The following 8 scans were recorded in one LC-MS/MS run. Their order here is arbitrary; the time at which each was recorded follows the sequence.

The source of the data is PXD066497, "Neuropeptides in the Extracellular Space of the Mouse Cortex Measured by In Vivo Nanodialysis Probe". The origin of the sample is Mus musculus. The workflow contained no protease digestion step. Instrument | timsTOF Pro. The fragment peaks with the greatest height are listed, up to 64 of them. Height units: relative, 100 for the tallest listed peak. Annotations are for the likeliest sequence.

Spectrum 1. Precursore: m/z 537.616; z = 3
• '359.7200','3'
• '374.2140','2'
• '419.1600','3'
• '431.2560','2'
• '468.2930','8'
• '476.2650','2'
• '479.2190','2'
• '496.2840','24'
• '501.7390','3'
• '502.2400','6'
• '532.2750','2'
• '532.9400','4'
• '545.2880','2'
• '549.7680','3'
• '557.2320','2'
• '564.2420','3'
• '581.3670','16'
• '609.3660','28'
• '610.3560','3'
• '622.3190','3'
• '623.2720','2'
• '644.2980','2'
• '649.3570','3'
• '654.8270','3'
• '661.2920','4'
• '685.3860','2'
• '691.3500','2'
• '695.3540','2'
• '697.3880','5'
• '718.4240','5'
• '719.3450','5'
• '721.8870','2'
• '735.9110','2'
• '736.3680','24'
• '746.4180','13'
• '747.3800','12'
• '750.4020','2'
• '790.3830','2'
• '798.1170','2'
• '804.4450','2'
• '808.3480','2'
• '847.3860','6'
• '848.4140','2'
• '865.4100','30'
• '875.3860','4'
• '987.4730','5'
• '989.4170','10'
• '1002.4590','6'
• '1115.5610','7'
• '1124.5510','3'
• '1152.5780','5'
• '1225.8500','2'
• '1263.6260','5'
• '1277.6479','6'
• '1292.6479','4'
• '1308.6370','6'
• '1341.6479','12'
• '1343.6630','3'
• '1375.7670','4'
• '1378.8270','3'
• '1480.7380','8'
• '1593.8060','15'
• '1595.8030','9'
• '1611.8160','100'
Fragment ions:
a4 468.2930
b4 496.2840
y8++ 501.7390
y9-NH3++ 549.7680
b5 609.3660
y5 622.3190
b10++ 654.8270
y6-NH3 719.3450
y6 736.3680
b6 746.4180
y7-H2O 847.3860
y7 865.4100
y8 1002.4590
y9 1115.5610
b9 1152.5780
y11 1341.6479
y12-NH3 1480.7380
Peptide matches:
* IRPEIHENYRING	very high
RT: 15.1 min

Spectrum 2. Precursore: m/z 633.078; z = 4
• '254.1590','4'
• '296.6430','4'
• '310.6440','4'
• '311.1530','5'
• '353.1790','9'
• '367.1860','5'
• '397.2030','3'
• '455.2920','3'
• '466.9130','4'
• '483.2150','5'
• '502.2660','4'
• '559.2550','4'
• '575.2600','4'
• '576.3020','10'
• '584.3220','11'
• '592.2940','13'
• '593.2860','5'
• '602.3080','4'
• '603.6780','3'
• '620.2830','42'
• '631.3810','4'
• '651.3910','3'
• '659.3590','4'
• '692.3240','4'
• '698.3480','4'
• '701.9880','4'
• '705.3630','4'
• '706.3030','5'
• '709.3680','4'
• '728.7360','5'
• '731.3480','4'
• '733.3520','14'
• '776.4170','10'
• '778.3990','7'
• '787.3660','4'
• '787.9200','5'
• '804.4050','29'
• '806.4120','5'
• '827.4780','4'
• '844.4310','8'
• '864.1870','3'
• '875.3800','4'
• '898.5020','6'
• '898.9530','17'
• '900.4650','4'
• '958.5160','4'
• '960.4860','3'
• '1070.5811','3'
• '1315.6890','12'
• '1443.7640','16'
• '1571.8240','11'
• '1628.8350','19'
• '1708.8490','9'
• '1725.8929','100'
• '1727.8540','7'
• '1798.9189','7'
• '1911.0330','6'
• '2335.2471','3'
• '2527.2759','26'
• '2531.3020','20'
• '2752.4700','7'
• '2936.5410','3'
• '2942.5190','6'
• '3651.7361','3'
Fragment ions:
b2 254.1590
b5++ 310.6440
b6++ 367.1860
a5 592.2940
y6 602.3080
b5 620.2830
y7 731.3480
b7-NH3 787.3660
b7 804.4050
y15-NH3++ 806.4120
y8 844.4310
y17++ 898.9530
y12 1315.6890
y13 1443.7640
y14 1571.8240
y15 1628.8350
y16-NH3 1708.8490
y16 1725.8929
b16 1798.9189
Peptide matches:
* PRDNHLAPGQQTTLRIEGNQGAR	very high
RT: 25.5 min

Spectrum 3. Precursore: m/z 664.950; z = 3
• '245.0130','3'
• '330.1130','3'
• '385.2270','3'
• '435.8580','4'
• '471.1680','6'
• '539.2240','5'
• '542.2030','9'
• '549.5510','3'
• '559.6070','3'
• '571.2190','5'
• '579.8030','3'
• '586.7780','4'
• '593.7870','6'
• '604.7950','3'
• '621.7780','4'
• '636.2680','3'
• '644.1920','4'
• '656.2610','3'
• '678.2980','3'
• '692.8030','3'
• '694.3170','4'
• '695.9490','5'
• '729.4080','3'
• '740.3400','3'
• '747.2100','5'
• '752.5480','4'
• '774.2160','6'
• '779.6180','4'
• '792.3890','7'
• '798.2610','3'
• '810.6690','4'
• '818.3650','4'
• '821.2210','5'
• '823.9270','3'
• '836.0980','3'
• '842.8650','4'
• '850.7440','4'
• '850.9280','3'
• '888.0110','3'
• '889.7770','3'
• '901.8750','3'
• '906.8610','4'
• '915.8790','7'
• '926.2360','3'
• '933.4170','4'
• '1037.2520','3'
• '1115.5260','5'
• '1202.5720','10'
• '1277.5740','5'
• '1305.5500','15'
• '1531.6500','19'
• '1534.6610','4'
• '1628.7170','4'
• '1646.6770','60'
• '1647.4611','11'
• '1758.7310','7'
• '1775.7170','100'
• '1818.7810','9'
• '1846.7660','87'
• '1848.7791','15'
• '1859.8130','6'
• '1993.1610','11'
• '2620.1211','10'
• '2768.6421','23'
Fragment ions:
internal-CPE 330.1130
internal-PEDE 471.1680
internal-PEDEA 542.2030
b11-H2O++ 692.8030
b6 792.3890
y15-NH3++ 906.8610
b8 1115.5260
b9 1202.5720
a10 1277.5740
b10 1305.5500
b12 1531.6500
b13 1646.6770
b14-NH3 1758.7310
b14 1775.7170
b15 1846.7660
Peptide matches:
* YEERLTWHSCPEDEAQ	high
RT: 12.2 min

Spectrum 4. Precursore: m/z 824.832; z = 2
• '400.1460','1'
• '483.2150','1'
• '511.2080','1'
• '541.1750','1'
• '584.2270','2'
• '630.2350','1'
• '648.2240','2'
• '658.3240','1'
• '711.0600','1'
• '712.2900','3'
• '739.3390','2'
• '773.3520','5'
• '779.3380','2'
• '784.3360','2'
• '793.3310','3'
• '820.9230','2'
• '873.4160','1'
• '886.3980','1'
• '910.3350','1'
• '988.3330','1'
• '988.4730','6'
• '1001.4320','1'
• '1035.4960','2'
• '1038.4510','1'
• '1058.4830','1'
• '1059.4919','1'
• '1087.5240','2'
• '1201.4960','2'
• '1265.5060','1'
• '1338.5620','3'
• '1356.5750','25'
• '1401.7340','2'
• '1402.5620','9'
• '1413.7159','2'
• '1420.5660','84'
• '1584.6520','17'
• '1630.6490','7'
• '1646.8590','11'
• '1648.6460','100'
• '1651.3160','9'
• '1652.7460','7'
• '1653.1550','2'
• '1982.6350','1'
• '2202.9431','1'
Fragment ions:
y3 400.1460
y9++ 584.2270
y5 648.2240
b6 739.3390
internal-PRQEFD 773.3520
b7 886.3980
y7 910.3350
b8 1001.4320
y11-CH4SO 1356.5750
y11-H2O 1402.5620
y11 1420.5660
precursor 1648.6460
Peptide matches:
* [+42.0106]-ADPRQEFDTM[+15.9949]EDH	very high
RT: 11.0 min

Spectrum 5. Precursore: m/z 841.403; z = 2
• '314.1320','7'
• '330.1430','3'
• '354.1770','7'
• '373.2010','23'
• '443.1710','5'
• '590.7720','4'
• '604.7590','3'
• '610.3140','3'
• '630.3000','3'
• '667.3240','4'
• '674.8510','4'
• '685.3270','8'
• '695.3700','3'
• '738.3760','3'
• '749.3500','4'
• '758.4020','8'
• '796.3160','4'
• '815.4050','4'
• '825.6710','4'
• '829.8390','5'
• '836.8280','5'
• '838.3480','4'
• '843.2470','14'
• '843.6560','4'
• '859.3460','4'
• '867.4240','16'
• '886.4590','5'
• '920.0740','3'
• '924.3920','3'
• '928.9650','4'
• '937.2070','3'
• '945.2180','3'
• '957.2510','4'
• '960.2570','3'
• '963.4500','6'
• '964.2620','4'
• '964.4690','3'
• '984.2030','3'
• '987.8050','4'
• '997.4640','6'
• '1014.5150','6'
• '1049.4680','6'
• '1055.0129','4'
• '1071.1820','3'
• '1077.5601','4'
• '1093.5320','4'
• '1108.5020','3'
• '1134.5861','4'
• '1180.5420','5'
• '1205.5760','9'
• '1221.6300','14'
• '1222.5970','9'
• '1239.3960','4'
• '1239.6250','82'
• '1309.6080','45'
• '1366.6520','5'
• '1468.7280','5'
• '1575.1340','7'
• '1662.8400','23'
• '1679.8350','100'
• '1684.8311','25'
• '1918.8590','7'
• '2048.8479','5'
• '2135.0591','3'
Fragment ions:
b3 314.1320
y4 373.2010
b4 443.1710
b10++ 590.7720
y6 630.3000
internal-PQQQKQ 738.3760
y13++ 749.3500
y7 758.4020
y8 886.4590
b8 924.3920
y9-NH3 997.4640
y9 1014.5150
b10 1180.5420
y11-H2O 1221.6300
y11-NH3 1222.5970
y11 1239.6250
b11 1309.6080
Peptide matches:
* [+42.0106]-AAEEPQQQKQEPLGS	very high
RT: 10.2 min

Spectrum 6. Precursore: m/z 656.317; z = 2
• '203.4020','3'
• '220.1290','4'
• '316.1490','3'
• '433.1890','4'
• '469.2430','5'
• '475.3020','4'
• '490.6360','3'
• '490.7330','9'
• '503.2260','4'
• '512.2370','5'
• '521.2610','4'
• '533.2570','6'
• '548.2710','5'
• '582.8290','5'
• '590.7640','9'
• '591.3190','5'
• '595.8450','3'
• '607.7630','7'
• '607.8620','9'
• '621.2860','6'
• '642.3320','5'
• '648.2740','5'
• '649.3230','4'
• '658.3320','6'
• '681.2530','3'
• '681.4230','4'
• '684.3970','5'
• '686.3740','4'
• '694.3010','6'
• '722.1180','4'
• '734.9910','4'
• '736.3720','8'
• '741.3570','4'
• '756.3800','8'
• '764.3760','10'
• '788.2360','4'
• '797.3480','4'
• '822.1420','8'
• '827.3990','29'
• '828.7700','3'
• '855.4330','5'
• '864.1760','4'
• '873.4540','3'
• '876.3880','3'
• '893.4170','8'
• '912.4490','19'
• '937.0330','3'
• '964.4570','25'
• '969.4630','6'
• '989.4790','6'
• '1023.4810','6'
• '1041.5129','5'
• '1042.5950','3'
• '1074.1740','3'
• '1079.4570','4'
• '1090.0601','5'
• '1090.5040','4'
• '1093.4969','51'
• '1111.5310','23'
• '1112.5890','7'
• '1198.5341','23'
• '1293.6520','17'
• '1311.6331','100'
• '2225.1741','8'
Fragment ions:
y9-NH3++ 512.2370
b11++ 590.7640
b8 827.3990
y7 855.4330
y8 912.4490
b9 964.4570
y9-NH3 1023.4810
b10 1093.4969
y10 1111.5310
Peptide matches:
* AEAQGVRDHESL	very high
RT: 7.7 min

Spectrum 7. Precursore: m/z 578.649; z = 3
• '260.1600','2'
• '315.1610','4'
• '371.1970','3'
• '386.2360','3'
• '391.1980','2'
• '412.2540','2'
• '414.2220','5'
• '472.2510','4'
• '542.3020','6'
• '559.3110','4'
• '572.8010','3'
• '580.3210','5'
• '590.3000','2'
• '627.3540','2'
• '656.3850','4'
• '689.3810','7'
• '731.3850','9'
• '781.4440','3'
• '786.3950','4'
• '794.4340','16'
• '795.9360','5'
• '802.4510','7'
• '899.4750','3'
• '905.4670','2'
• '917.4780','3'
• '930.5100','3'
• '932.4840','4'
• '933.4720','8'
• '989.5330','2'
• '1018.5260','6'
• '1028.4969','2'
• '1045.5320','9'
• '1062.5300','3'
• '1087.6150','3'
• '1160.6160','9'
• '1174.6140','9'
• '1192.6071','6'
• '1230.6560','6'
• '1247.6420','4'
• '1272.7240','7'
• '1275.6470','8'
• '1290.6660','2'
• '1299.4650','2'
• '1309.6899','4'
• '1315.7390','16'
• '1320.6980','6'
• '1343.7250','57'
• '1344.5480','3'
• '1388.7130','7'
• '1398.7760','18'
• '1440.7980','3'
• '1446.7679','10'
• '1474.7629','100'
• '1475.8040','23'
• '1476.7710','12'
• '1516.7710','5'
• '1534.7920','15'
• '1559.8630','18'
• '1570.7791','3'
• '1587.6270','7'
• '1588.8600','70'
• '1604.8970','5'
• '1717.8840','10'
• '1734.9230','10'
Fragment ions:
y2 260.1600
b3 315.1610
y3 391.1980
b11++ 580.3210
b6 689.3810
b15++ 794.4340
y7 802.4510
y8-H2O 899.4750
y8 917.4780
b9 932.4840
y10-NH3 1028.4969
y10 1045.5320
y11-H2O 1174.6140
y11 1192.6071
b12 1230.6560
a13 1315.7390
y12 1320.6980
b13 1343.7250
a14 1446.7679
b14 1474.7629
y14-H2O 1516.7710
y14 1534.7920
Peptide matches:
* AKDVKFGADARALMLQ	very high
RT: 14.1 min

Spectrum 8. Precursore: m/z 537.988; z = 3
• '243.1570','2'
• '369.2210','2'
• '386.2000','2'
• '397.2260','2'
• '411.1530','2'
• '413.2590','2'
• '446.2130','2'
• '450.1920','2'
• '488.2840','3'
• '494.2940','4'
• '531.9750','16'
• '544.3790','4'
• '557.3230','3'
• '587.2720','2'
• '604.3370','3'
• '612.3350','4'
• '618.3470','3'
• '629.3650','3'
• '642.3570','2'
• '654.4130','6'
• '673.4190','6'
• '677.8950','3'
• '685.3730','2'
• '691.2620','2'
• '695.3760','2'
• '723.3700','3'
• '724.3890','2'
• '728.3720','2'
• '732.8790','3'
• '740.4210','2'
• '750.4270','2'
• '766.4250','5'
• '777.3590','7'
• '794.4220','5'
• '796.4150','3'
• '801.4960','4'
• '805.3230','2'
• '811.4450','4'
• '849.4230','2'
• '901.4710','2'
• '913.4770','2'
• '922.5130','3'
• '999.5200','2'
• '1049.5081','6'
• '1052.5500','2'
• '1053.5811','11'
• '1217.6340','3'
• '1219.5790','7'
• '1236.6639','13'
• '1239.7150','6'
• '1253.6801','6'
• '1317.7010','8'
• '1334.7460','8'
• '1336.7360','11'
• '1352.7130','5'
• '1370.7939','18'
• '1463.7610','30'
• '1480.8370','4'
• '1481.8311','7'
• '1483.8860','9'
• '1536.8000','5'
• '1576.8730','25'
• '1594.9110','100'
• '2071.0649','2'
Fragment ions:
internal-AKEG 386.2000
b7-H2O++ 397.2260
precursor-H2O+++ 531.9750
y5 544.3790
b11-H2O++ 618.3470
y6 673.4190
b6-NH3 723.3700
b7-NH3 794.4220
b7 811.4450
b8-NH3 922.5130
b11-NH3 1236.6639
y11-NH3 1239.7150
b11 1253.6801
b12-H2O 1334.7460
y12 1370.7939
b13 1480.8370
y13 1483.8860
Peptide matches:
* QLNDRLAKEGKVKL	very high
RT: 9.8 min